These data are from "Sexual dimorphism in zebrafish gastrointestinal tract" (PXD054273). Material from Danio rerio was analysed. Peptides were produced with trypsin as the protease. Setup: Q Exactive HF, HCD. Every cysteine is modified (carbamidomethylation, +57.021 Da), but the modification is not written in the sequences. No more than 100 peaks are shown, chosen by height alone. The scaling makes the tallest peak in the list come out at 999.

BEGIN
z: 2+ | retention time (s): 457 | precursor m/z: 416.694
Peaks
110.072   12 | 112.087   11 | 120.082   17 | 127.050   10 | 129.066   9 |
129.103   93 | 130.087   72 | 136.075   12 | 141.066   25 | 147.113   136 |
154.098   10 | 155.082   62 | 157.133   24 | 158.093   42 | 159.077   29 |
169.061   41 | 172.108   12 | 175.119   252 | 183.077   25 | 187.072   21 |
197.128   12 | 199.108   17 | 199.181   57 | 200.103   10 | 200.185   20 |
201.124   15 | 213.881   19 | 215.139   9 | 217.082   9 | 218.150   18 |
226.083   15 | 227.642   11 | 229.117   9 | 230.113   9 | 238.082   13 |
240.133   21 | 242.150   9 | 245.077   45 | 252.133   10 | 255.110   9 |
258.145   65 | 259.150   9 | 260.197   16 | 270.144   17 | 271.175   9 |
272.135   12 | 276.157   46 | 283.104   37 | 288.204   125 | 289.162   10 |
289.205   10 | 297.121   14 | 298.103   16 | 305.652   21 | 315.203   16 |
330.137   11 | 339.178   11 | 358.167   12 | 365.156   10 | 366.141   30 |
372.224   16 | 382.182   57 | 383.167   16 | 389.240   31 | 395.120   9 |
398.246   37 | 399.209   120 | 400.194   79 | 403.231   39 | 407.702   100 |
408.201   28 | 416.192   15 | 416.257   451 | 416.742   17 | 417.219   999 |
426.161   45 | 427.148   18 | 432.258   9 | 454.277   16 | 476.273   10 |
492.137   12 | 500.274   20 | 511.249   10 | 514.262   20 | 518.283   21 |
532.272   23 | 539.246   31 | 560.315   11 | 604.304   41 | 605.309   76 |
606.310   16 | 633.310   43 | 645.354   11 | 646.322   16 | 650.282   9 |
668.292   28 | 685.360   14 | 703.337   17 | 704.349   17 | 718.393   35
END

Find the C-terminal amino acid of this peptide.
Arginine (R).

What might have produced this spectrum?
1. EGNEDIR (0.99)

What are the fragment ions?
[(175.12, "y1"), (288.20, "y2"), (158.09, "y1-17"), (169.06, "b2-18"), (403.23, "y3"), (283.10, "b3-18"), (159.08, "a2"), (532.27, "y4"), (187.07, "b2"), (514.26, "y4-18"), (703.34, "y6"), (646.32, "y5"), (112.09, "immonium R-17"), (289.21, "y2 isotope"), (271.18, "y2-17")]
Another precursor seems to contribute: QADEIEK, charge 2, m/z 416.71; its peaks: y1 147.11, b2 200.10, y2 276.16, y3 389.24, y4 518.28, y5 633.31, y6 704.35